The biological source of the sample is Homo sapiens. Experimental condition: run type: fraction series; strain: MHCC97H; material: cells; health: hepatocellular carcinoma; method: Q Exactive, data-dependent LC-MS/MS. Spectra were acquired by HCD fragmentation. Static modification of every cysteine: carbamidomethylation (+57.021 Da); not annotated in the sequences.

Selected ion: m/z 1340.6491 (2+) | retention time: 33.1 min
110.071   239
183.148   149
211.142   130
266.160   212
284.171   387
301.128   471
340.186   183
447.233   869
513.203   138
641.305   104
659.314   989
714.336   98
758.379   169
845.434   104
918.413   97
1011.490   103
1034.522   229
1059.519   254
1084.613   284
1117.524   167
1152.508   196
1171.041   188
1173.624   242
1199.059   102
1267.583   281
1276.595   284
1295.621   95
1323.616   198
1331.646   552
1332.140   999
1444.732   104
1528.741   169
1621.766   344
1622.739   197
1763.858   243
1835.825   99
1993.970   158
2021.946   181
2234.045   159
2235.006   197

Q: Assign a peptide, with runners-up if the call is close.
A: PLEGTSFIVDQANRPHCVPDYHK
Assignment confidence: 0.99

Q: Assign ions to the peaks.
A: {"110.071": "immonium H", "183.148": "a2", "211.142": "b2", "266.160": "y2-H2O", "284.171": "y2", "301.128": "YH internal", "340.186": "b3", "447.233": "y3", "513.203": "PDYH internal", "641.305": "y5-H2O", "659.314": "y5", "714.336": "b7-H2O", "758.379": "y6", "845.434": "b8", "918.413": "y7", "1011.490": "b18++", "1059.519": "b10", "1117.524": "b20++", "1152.508": "y9", "1171.041": "y20++", "1199.059": "b21++", "1267.583": "b22++", "1331.646": "precursor-H2O++", "1332.140": "precursor-NH3++", "1528.741": "b14", "1621.766": "y13", "1835.825": "y15", "1993.970": "a18", "2021.946": "b18", "2234.045": "b20"}

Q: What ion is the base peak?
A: m/z 1332.140, ion precursor-NH3++, the whole peptide after loss of ammonia.